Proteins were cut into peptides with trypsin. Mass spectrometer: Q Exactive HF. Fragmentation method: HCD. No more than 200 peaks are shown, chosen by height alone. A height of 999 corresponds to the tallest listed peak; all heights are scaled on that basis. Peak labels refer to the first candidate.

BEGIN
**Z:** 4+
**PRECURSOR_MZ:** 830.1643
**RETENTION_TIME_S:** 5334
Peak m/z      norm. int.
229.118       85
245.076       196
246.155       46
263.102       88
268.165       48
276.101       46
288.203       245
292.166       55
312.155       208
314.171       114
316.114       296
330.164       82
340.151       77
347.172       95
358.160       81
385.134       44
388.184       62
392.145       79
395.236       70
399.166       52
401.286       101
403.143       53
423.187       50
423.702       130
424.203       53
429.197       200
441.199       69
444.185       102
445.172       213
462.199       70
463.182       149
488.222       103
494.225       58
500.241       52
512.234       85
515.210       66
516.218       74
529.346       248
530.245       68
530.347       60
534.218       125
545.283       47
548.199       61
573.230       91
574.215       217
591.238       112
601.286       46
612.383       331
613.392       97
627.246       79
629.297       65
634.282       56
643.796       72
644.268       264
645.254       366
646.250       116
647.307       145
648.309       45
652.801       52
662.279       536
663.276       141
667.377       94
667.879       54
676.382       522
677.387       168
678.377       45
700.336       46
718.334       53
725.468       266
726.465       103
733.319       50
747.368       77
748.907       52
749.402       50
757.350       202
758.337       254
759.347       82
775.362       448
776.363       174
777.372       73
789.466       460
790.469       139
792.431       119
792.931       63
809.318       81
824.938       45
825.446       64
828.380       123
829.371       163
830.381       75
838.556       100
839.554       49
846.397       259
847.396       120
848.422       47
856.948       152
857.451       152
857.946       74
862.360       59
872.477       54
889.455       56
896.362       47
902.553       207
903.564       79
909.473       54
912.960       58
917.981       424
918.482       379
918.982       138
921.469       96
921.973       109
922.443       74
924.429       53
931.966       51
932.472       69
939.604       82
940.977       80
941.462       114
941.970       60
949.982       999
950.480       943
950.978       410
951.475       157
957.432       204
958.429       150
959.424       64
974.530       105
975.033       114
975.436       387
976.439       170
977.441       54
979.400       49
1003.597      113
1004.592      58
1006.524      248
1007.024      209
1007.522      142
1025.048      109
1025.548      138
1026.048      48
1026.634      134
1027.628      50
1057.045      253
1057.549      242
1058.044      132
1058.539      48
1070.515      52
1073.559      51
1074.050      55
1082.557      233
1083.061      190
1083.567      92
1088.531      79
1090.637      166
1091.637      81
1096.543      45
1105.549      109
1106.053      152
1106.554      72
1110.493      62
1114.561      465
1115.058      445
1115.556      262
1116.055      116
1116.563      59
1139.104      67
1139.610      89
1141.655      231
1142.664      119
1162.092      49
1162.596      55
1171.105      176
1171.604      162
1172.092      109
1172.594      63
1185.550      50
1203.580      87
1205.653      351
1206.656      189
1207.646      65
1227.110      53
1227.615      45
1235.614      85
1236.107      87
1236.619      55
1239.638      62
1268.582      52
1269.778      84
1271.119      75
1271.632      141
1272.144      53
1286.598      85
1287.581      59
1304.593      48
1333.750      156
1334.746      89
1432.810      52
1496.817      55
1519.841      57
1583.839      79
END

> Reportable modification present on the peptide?
Yes, the peptide bears oxidation on M25.

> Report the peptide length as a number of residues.
The peptide has 29 residues.

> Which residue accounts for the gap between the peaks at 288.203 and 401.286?
The gap equals 113.083 and corresponds to leucine or isoleucine (L/I), which has a residue mass of 113.084.

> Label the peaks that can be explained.
288.203 y2+, 401.286 y3+, 529.346 y4+, 676.382 y5+, 789.466 y6+, 395.236 y6++, 902.553 y7+, 1003.597 y8+, 1090.637 y9+, 1205.653 y10+, 1333.750 y11+, 667.377 y11++, 1496.817 y12+, 748.907 y12++, 1583.839 y13+, 792.431 y13++, 856.948 y14++, 921.469 y15++, 949.982 y16++, 1006.524 y17++, 848.422 y22+++, 347.172 b3+, 462.199 b4+, 591.238 b5+, 662.279 b6+, 775.362 b7+, 612.383 y5-CH4SO+, 725.468 y6-CH4SO+, 838.556 y7-CH4SO+, 939.604 y8-CH4SO+, 1026.634 y9-CH4SO+, 1141.655 y10-CH4SO+, 1432.810 y12-CH4SO+, 1519.841 y13-CH4SO+, 912.960 y15-NH3++, 917.981 y16-CH4SO++, 940.977 y16-H2O++, 941.462 y16-NH3++, 974.530 y17-CH4SO++, 444.185 b4-H2O+, 445.172 b4-NH3+, 573.230 b5-H2O+, 574.215 b5-NH3+, 644.268 b6-H2O+, 645.254 b6-NH3+, 757.350 b7-H2O+, 758.337 b7-NH3+, 634.282 a6+, 747.368 a7+, 229.118 internal LD, 245.076 internal DE, 263.102 internal FD, 276.101 internal M[Oxidation]Q, 292.166 internal YK, 312.155 internal ISE-H2O, 314.171 internal EAI, 316.114 internal DEA, 330.164 internal ISE, 340.151 internal ELD-H2O, 358.160 internal ELD, 392.145 internal FDE, 403.143 internal GEES, 429.197 internal DEAI, 463.182 internal AFDE, 494.225 internal SYKD, 530.347 y4+ isotope, 613.392 y5-CH4SO+ isotope, 663.276 b6+ isotope, 667.879 y11++ isotope, 677.387 y5+ isotope, 726.465 y6-CH4SO+ isotope, 749.402 y12++ isotope, 759.347 b7-NH3+ isotope, 776.363 b7+ isotope, 777.372 b7+ 2nd isotope, 790.469 y6+ isotope, 792.931 y13++ isotope, 839.554 y7-CH4SO+ isotope, 857.451 y14++ isotope, 857.946 y14++ 2nd isotope, 903.564 y7+ isotope, 918.482 y16-CH4SO++ isotope, 918.982 y16-CH4SO++ 2nd isotope, 921.973 y15++ isotope, 941.970 y16-NH3++ isotope, 950.480 y16++ isotope, 950.978 y16++ 2nd isotope, 951.475 y16++ 3rd isotope, 975.033 y17-CH4SO++ isotope, 1004.592 y8+ isotope, 1007.024 y17++ isotope, 1007.522 y17++ 2nd isotope, 1091.637 y9+ isotope, 1142.664 y10-CH4SO+ isotope, 1206.656 y10+ isotope, 1334.746 y11+ isotope

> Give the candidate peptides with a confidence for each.
QAFDEAISELDSLGEESYKDSTLIM[Oxidation]QLLR, probability 0.99

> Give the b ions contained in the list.
b3, b4, b5, b6 and b7.

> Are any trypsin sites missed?
After K19; 1 in total.